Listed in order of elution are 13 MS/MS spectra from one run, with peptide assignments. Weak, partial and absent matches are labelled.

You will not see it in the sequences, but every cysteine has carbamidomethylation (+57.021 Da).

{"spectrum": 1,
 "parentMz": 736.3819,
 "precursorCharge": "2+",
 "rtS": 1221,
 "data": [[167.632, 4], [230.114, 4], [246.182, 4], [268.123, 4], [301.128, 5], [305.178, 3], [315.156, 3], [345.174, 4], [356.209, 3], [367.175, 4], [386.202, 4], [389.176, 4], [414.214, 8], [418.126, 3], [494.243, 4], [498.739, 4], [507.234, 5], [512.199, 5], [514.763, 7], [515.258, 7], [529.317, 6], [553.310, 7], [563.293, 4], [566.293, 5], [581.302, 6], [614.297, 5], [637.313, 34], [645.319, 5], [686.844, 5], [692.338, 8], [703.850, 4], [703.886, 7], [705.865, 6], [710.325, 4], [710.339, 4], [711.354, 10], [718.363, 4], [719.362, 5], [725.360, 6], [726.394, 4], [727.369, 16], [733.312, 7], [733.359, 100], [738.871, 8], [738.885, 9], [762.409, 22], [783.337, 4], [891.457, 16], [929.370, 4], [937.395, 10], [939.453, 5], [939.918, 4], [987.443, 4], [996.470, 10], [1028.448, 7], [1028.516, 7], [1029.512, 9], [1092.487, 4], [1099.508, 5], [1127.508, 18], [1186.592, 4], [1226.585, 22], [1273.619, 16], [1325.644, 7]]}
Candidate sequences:
* VVSGTHEGATGMVVK, 99%
Calculated mass: 1470.7501 Da | Error: -0.6 ppm | Intensity explained: 43% | Cleavages seen: 11 of 14 | Source protein: Putative transcription elongation factor SPT5 homolog 1 (At4g08350, Q9STN3) | Protein's organism: Arabidopsis thaliana | Observed mass: 1470.749 Da | Residues whose order the peaks leave open: G4-T5, G8-T10
Marked peaks: 637.313 y13^2 | 762.409 y8 | 1226.585 b13 | 1127.508 b12 | 1273.619 y13 | 727.369 p-H2O^2 | 891.457 y9 | 996.470 b11 | 692.338 b7-H2O | 514.763 y10^2 | 1325.644 b14 | 1028.516 y10 | 553.310 a6 | 581.302 b6 | 939.453 b10 | 686.844 y14^2 | 563.293 b6-H2O | 710.339 b7 | 246.182 y2 | 230.114 int. GAT | 345.174 int. VSGT | 498.739 b11^2 | 1186.592 y12

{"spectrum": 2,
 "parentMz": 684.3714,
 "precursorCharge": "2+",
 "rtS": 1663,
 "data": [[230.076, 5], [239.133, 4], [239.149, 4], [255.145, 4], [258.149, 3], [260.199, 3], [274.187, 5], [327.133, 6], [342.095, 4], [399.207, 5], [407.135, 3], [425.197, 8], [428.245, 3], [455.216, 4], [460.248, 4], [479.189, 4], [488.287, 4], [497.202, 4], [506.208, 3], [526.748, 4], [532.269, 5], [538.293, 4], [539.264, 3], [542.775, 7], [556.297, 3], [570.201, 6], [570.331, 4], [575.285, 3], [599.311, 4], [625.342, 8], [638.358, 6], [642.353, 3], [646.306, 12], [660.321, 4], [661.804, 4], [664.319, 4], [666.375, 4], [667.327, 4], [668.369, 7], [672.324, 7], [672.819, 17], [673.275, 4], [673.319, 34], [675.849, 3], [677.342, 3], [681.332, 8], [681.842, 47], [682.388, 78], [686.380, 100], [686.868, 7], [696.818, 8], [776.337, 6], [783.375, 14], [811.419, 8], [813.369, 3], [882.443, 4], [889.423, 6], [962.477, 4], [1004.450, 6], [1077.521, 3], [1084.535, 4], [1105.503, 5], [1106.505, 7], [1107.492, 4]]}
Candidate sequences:
* GIITTVHADGEVR, 90%
Calculated mass: 1366.7205 Da | Error: +5.7 ppm | Intensity explained: 11% | Cleavages seen: 8 of 12 | Observed mass: 1366.728 Da | Residues whose order the peaks leave open: G1-I2, G10-E11, V12-R13
Marked peaks: 783.375 y7 | 646.306 y6 | 542.775 y10^2 | 274.187 y2 | 460.248 y4 | 882.443 y8 | 1084.535 y10 | 599.311 y11^2 | 575.285 y5 | 675.849 p-NH3^2

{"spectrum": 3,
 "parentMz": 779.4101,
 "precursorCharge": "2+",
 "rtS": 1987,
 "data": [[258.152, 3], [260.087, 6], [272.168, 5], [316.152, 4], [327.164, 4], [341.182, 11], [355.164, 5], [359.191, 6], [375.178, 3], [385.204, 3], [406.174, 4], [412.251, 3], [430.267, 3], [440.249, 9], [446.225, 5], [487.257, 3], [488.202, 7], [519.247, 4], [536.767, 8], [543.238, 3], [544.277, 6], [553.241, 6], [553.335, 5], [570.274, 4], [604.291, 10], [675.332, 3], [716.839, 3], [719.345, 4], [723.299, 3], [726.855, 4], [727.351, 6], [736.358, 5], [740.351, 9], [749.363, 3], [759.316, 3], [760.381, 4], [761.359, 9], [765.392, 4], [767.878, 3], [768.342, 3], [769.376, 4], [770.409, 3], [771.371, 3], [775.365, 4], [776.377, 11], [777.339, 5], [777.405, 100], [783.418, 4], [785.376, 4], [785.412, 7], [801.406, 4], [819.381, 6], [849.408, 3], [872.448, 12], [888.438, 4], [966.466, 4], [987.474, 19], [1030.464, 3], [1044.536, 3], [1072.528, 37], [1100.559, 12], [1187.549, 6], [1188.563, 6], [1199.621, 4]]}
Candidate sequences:
* SVATVLDSPAQSTGPK, 90%
Calculated mass: 1556.8046 Da | Error: +0.7 ppm | Intensity explained: 20% | Cleavages seen: 5 of 15 | Observed mass: 1556.806 Da | Residues whose order the peaks leave open: S1-T4, P9-K16
Marked peaks: 987.474 y10 | 1100.559 y11 | 872.448 y9 | 341.182 b4-H2O | 440.249 b5-H2O | 785.412 y8 | 359.191 b4 | 553.335 b6-H2O | 1199.621 y12 | 385.204 y4-NH3 | 770.409 p-H2O^2

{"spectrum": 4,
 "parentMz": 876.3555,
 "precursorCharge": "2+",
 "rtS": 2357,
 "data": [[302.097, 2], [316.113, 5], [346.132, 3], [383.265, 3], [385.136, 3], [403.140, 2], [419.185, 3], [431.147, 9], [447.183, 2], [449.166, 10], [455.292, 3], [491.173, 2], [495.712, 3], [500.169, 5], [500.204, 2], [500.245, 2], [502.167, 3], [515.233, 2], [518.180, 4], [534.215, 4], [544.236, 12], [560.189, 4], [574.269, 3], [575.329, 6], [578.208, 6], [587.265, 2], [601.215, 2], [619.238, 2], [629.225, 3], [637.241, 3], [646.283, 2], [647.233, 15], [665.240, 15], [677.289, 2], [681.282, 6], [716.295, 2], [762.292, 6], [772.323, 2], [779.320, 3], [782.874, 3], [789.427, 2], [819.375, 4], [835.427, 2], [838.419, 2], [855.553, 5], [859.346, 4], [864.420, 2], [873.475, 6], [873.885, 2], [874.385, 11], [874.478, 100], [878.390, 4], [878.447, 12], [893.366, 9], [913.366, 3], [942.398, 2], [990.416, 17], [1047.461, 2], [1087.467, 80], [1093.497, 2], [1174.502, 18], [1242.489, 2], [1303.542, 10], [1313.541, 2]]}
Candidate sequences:
* FDGEESPPPDFDEDR, 99%
Calculated mass: 1750.6958 Da | Error: +0.3 ppm | Intensity explained: 48% | Cleavages seen: 8 of 14 | Observed mass: 1750.696 Da | Residues whose order the peaks leave open: F1-E4, P9-D10, E13-R15
Marked peaks: 1087.467 y9 | 1174.502 y10 | 990.416 y8 | 647.233 b6-H2O | 665.240 b6 | 544.236 y9^2 | 1303.542 y11 | 449.166 b4 | 893.366 y7 | 762.292 b7 | 681.282 y5 | 578.208 b5 | 316.113 int. GEE | 534.215 y4 | 859.346 b8 | 495.712 y8^2 | 419.185 y3 | 637.241 a6 | 302.097 int. DGE | 447.183 y7^2

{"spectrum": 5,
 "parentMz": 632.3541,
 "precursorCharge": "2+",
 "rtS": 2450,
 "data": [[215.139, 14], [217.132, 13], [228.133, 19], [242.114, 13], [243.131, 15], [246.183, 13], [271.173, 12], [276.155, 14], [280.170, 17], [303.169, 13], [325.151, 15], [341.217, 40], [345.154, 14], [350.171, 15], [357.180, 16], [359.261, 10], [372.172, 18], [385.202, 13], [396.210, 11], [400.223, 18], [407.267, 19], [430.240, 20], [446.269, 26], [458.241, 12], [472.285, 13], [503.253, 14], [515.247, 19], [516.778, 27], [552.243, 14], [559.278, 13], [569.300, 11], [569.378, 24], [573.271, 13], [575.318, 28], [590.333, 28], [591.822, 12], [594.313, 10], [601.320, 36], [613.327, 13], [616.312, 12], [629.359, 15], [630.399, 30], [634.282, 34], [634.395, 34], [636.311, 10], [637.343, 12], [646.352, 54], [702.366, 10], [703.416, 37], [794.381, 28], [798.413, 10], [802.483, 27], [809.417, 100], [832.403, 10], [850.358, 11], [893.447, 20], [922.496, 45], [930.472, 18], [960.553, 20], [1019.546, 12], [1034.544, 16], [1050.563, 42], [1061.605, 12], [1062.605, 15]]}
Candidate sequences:
* TTTGTVIACLVK, 90%
Calculated mass: 1262.6904 Da | Error: +2.5 ppm | Intensity explained: 14% | Cleavages seen: 7 of 11 | Observed mass: 1262.694 Da | Residues whose order the peaks leave open: G4-T5, A8-C9, V11-K12
Marked peaks: 703.416 y6 | 590.333 y5 | 802.483 y7 | 960.553 y9 | 1062.605 y10 isotope | 276.155 a3 | 246.183 y2 | 1061.605 y10 | 359.261 y3

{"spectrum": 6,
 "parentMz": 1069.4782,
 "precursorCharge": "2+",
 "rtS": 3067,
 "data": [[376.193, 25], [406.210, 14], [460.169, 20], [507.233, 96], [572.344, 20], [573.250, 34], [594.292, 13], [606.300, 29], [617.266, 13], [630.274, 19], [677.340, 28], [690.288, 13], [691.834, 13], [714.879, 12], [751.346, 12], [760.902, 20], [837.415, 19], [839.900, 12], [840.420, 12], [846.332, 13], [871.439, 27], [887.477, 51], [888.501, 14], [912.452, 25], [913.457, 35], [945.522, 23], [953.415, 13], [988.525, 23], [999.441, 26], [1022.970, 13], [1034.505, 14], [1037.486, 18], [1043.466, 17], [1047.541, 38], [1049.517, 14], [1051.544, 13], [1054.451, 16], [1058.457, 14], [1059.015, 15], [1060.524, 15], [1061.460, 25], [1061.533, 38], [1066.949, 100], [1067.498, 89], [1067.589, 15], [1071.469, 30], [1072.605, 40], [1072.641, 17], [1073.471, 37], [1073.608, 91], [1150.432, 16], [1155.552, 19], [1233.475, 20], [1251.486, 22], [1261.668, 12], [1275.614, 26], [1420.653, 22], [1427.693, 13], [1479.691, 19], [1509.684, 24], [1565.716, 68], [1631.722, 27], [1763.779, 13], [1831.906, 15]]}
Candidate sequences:
* DGSEALGSM(ox)GNDTPLAVMSNR, 90%
Calculated mass: 2136.9416 Da | Error: +0.1 ppm | Intensity explained: 31% | Cleavages seen: 9 of 20 | Observed mass: 2136.942 Da | Residues whose order the peaks leave open: D1-A5, S8-D12, P14-L15, S19-R21
Marked peaks: 507.233 y4 | 1565.716 y15 | 887.477 y8 | 573.250 b6 | 606.300 y5 | 677.340 y6 | 1631.722 b17 | 376.193 y3 | 988.525 y9 | 1251.486 b13 | 1233.475 b13-H2O | 460.169 b5 | 630.274 b7 | 1037.486 p-CH4SO^2 | 1150.432 b12 | 846.332 b9-H2O | 839.900 y16^2

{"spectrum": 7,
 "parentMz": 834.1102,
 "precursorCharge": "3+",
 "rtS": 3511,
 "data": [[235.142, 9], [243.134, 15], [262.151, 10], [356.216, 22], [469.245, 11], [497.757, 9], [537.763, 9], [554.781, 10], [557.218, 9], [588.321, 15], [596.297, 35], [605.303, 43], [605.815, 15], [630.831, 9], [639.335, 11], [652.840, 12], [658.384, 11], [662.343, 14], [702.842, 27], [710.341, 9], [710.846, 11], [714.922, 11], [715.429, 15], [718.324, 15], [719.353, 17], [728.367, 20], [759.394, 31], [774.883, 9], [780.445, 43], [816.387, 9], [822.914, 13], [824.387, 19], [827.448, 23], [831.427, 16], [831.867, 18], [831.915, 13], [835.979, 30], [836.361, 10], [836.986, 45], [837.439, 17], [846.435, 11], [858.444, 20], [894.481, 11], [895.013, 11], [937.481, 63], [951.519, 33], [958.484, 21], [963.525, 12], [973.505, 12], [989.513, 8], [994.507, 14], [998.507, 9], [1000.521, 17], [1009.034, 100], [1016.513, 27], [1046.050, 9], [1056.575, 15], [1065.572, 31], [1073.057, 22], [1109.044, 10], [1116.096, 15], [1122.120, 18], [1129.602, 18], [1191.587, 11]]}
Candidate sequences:
* IELLSASAFLPNEKPNSSQLWR, 90%
Calculated mass: 2499.3122 Da | Error: -1.4 ppm | Intensity explained: 17% | Cleavages seen: 6 of 21 | Observed mass: 2499.309 Da | Residues whose order the peaks leave open: I1-E2, S5-A6, S7-A8, F9-L10, P11-R22
Marked peaks: 937.481 y16^2 | 1016.513 y18^2 | 356.216 b3 | 1073.057 y19^2 | 728.367 y12^2 | 858.444 y14^2 | 1129.602 y20^2 | 243.134 b2

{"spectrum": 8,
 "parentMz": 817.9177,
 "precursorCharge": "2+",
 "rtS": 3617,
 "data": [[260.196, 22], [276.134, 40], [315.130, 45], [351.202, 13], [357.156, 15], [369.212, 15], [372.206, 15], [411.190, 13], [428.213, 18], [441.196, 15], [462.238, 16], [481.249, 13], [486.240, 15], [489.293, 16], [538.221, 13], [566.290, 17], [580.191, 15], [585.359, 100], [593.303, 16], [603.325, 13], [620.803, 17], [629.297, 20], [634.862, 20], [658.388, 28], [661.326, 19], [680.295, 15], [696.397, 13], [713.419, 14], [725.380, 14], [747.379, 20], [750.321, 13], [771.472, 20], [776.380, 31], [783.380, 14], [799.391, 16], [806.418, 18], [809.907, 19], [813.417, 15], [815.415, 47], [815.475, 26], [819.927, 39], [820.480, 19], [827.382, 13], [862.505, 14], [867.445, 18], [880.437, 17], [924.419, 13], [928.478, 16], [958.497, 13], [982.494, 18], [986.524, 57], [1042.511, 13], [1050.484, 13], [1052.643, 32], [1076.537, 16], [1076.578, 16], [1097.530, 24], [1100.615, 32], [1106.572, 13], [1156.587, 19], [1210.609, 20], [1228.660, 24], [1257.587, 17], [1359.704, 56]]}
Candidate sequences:
* FQMELCLQPDLIK, 99%
Calculated mass: 1633.8208 Da | Error: +0.0 ppm | Intensity explained: 25% | Cleavages seen: 6 of 12 | Observed mass: 1633.821 Da | Residues whose order the peaks leave open: F1-Q2, E4-L5, C6-L7, P9-L11, I12-K13
Marked peaks: 585.359 y5 | 986.524 y8 | 1359.704 y11 | 276.134 b2 | 1228.660 y10 | 260.196 y2 | 713.419 y6 | 696.397 y6-NH3 | 1050.484 b8

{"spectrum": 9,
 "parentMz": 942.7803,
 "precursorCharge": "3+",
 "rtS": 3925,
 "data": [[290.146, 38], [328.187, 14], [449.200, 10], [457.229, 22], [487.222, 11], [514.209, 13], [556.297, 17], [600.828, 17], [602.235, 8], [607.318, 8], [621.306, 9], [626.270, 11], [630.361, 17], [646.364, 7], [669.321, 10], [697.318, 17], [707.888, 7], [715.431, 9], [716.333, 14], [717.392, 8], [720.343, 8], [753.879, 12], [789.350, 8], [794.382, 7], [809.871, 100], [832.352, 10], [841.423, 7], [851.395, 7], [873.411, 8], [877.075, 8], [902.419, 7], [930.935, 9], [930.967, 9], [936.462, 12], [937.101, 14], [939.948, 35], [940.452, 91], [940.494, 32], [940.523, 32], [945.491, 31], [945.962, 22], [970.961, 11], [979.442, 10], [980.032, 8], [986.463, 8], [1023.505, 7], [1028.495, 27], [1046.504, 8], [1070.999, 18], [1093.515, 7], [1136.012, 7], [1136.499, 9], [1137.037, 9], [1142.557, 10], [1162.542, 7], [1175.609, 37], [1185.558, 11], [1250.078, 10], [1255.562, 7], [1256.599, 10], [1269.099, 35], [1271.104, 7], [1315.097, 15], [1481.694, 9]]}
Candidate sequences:
* VVEEVENSYLVHDVEEMAHIVDDR, 90%
Calculated mass: 2825.3178 Da | Error: +0.5 ppm | Intensity explained: 17% | Cleavages seen: 5 of 23 | Observed mass: 2825.319 Da | Residues whose order the peaks leave open: V1-E3, E6-S8, Y9-D22, D23-R24
Marked peaks: 290.146 y2 | 1269.099 b22^2 | 457.229 b4 | 556.297 b5 | 937.101 p-NH3^3 | 328.187 b3 | 1185.558 y20^2 | 970.961 y16^2 | 1250.078 y21^2 | 1136.012 y19^2

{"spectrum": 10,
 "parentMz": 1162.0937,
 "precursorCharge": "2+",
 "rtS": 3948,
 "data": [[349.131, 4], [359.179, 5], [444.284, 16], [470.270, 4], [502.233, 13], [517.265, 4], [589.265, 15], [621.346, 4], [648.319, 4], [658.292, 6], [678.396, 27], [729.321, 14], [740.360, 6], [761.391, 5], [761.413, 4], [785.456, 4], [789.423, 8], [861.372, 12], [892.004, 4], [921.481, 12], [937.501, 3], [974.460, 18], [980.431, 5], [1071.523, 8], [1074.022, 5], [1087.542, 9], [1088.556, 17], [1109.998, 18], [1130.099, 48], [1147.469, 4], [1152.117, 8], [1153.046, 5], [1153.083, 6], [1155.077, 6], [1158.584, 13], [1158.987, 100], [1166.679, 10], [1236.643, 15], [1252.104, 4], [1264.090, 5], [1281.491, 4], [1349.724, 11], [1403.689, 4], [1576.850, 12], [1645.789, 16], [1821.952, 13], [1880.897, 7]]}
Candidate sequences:
* (ac)-AAAM(ox)VSSAGGLLAMLNEPHPSLK, 90%
Calculated mass: 2322.1712 Da | Error: +0.7 ppm | Intensity explained: 53% | Cleavages seen: 10 of 22 | Observed mass: 2322.173 Da | Residues whose order the peaks leave open: A1-V5, S7-A8, M14-L15, N16-E17, P18-H19, P20-K23
Marked peaks: 1130.099 p-CH4SO^2 | 678.396 y6 | 974.460 b11 | 444.284 y4 | 1645.789 b17 | 1236.643 y11 | 589.265 b6 | 729.321 b8-H2O | 1158.584 b13 | 1821.952 y18 | 502.233 b5 | 861.372 b10 | 921.481 y8 | 1576.850 y15 | 1349.724 y12 | 1087.542 b12 | 789.423 y7-H2O | 658.292 b7-H2O | 740.360 b9-CH4SO | 1153.083 p-H2O^2

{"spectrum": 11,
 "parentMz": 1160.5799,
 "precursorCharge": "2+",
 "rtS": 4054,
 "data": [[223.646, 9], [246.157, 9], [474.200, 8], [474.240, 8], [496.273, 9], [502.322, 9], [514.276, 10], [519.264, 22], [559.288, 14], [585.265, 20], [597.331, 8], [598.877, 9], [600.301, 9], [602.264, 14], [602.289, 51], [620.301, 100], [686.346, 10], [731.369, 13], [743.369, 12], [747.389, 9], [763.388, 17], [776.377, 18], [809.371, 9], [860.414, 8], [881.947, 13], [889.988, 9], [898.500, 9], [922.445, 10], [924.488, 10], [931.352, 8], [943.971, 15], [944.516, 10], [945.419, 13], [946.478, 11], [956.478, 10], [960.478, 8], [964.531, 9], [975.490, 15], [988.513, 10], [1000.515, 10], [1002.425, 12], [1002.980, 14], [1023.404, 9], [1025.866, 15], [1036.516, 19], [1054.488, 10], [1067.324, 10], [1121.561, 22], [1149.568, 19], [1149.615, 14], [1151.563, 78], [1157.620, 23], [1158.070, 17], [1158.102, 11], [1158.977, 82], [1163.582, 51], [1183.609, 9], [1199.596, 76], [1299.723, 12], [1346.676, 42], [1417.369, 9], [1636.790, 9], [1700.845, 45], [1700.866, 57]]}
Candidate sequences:
* FTAQATPSGLFPDPMAADELLK, 90%
Calculated mass: 2319.1457 Da | Error: -0.2 ppm | Intensity explained: 40% | Cleavages seen: 6 of 21 | Observed mass: 2319.145 Da | Residues whose order the peaks leave open: F1-T2, A3-A5, P7-L10, P12-D18, E19-K22
Marked peaks: 620.301 b6 | 1151.563 p-H2O^2 | 1199.596 y11 | 1700.866 y16 | 602.289 b6-H2O | 1346.676 y12 | 1121.561 b11 | 519.264 b5 | 1036.516 y20^2 | 956.478 b10-H2O | 502.322 y4 | 600.301 y11^2

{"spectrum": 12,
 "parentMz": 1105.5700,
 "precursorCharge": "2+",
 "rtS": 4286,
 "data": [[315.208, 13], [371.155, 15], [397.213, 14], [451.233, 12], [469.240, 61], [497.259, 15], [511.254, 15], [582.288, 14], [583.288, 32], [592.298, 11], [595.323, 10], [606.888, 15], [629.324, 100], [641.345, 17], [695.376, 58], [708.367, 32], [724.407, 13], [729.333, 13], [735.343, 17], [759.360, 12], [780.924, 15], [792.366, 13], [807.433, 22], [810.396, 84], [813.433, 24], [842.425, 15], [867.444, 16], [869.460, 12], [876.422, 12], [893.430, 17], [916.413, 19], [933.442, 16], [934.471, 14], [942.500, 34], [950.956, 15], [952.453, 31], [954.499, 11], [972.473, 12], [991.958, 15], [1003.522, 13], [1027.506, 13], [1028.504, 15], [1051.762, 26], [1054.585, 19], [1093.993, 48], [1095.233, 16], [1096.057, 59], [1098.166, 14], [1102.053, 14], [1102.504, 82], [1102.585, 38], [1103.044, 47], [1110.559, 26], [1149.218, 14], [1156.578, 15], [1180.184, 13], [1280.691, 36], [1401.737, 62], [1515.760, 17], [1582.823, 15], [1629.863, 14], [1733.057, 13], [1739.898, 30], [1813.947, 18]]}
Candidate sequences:
* APEVNAIDPTFLEALPEDLR, 90%
Calculated mass: 2209.1267 Da | Error: -0.6 ppm | Intensity explained: 25% | Cleavages seen: 8 of 19 | Observed mass: 2209.125 Da | Residues whose order the peaks leave open: A1-V4, P9-L12, A14-L15, P16-R20
Marked peaks: 629.324 y5 | 810.396 b8 | 695.376 b7 | 942.500 y8 | 813.433 y7 | 1813.947 y16 | 1515.760 y13 | 511.254 b5 | 582.288 b6 | 397.213 b4 | 724.407 y6-H2O

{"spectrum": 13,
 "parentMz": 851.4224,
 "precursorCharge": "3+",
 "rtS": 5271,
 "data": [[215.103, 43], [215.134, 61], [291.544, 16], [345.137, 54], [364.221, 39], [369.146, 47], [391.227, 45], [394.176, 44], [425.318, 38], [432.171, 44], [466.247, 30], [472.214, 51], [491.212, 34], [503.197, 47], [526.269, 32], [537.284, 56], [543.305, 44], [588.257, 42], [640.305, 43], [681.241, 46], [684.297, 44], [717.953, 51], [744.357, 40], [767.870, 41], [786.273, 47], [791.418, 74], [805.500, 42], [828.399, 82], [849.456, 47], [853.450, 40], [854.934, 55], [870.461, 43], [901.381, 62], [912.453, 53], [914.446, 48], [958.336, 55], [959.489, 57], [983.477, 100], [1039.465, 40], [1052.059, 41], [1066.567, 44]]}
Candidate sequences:
* DVQSIENDGSLLQAVASFTDAFPK, 60%
Observed mass: 2551.245 Da
Marked peaks: 983.477 y9 | 901.381 b8 | 912.453 y8 | 391.227 y3 | 215.103 b2

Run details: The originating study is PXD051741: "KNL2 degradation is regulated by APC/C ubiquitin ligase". Species: Arabidopsis thaliana. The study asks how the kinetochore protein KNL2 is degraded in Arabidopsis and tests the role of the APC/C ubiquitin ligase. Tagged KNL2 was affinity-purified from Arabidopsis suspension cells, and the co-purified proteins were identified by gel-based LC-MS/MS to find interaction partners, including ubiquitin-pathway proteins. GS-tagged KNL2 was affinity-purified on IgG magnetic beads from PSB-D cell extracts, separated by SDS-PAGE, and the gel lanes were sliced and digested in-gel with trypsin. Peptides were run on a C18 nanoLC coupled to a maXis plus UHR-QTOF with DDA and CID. Conditions of this sample: extract: IgG bead affinity purification, in-gel tryptic digest. Peptides were generated by digestion with trypsin. Mass spectrometer: maXis.